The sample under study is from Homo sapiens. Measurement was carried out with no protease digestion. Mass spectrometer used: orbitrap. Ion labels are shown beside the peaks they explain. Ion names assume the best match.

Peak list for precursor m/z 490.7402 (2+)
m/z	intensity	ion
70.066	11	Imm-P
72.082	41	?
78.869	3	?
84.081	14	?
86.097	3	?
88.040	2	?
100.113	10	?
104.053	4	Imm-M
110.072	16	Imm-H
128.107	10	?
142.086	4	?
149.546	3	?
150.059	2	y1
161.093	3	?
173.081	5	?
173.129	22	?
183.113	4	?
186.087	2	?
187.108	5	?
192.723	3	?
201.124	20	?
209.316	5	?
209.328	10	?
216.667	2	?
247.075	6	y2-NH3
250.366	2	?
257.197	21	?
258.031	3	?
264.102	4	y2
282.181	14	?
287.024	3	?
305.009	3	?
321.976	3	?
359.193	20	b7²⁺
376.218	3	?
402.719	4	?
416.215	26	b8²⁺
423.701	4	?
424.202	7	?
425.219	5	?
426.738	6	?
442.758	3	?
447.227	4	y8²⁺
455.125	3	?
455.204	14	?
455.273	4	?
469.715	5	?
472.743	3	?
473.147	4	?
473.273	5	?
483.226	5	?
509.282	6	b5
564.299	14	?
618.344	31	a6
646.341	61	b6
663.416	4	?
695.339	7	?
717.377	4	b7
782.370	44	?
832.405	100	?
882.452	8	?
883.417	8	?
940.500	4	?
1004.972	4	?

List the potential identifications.
SPRPAHANM [confident, 99%]

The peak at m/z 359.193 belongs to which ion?
For m/z 359.193, the assignment is b7²⁺: the first 7 residues (SPRPAHA), charge 2+.